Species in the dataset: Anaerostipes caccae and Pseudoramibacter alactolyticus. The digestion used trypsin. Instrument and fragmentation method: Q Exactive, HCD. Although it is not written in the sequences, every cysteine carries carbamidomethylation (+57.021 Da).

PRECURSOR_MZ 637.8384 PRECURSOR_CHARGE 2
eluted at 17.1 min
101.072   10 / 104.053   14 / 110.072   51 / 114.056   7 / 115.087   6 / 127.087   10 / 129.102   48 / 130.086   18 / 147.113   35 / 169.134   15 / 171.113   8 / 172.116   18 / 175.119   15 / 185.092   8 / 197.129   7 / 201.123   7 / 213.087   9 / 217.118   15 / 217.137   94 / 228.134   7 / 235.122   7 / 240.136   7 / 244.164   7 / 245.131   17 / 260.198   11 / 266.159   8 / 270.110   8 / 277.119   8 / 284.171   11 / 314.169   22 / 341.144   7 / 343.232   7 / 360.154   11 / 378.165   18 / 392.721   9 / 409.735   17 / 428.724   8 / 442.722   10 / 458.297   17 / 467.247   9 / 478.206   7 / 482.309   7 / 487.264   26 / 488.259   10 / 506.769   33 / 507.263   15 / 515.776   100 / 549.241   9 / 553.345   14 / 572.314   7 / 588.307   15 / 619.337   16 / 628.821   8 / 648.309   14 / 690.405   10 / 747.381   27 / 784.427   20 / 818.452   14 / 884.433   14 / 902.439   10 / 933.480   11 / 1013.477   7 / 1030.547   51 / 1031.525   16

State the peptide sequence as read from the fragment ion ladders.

The precursor ion at m/z 637.8384 carries charge 2+, so its neutral mass is 1273.662 Da.

y series | from C-terminus | start H2O + H+ (19.018):
y1 147.113: +128.095 = K
y2 284.171: +137.058 = H
y4 482.309: +198.138 = tentatively V + V
y5 553.345: +71.036 = A
y6 690.405: +137.060 = H
y? 818.452: +128.047 = possibly Q, or A + G
y? 933.480: +115.028 = D
y? 1030.547: +97.067 = P
Delta (MH+ - last y): 244.12 = possibly F + P, or L/I + M

Combined: [gap 244.12]PD[gap 128.047]HA[gap 198.138]HK. These steps give only the mass of each gap.

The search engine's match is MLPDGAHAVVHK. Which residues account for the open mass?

ML weighs 244.125, for the gap of 244.12.
GA weighs 128.059, for the gap of 128.047.
VV weighs 198.137, for the gap of 198.138.
Peptide mass: 1273.660 Da (calculated).

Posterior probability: 99%
Fragment ions:
104.053,imm. M
110.072,imm. H
129.102,y1-H2O
130.086,y1-NH3
147.113,y1
171.113,AV internal
185.092,PD-CO internal
213.087,PD internal
217.137,a2
245.131,b2
266.159,y2-H2O
270.110,PDG internal
284.171,y2
341.144,PDGA internal
409.735,y8(2+)
467.247,y9(2+)
478.206,PDGAH internal
482.309,y4
506.769,y10-H2O(2+)
507.263,y10-NH3(2+)
515.776,y10(2+)
549.241,PDGAHA internal
553.345,y5
572.314,y11(2+)
690.405,y6
818.452,y8
933.480,y9
1030.547,y10